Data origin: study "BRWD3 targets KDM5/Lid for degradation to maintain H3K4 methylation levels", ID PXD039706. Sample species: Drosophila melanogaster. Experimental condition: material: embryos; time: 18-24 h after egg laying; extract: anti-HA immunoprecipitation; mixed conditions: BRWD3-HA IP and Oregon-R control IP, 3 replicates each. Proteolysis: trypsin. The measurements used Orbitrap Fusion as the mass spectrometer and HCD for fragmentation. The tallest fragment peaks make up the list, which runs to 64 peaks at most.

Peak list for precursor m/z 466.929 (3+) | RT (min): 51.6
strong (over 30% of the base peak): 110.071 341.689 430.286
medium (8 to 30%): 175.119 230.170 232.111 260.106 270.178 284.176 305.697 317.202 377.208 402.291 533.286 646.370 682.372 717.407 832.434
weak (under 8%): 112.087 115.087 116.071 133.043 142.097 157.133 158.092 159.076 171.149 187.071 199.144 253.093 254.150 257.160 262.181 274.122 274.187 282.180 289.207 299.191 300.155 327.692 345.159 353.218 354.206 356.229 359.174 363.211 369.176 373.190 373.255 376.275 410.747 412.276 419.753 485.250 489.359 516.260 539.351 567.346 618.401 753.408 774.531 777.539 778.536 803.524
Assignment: [+229.1629]-SIHDAIC[+57.0215]VVR (confidence 0.50); [+229.1629]-SLHDALC[+57.0215]VVR (confidence 0.50)
Marked peaks, taking the likeliest candidate: [(110.071, "imm(H)"), (112.087, "imm(R-NH3)"), (133.043, "imm(C(cam))"), (158.092, "y1-NH3+"), (159.076, "int(DA-CO)"), (171.149, "int(VV-CO)"), (175.119, "y1+"), (187.071, "int(DA)"), (199.144, "int(VV)"), (230.170, "tag ion"), (232.111, "int(C[+57.0215]V-CO)"), (253.093, "int(HD)"), (257.160, "y2-NH3+"), (260.106, "int(C[+57.0215]V)"), (274.122, "int(IC[+57.0215])"), (274.187, "y2+"), (284.176, "b3++"), (289.207, "a1+"), (300.155, "int(DAI)"), (317.202, "b1+"), (341.689, "b4++"), (345.159, "int(AIC[+57.0215])"), (356.229, "y3-NH3+"), (359.174, "int(C[+57.0215]VV)"), (373.190, "int(IC[+57.0215]V)"), (373.255, "y3+"), (377.208, "b5++"), (402.291, "a2+"), (412.276, "b2-H2O+"), (430.286, "b2+"), (485.250, "y8++"), (516.260, "y4-NH3+"), (533.286, "y4+"), (539.351, "a3+"), (567.346, "b3+"), (646.370, "y5+"), (682.372, "b4+"), (717.407, "y6+"), (753.408, "b5+"), (832.434, "y7+")]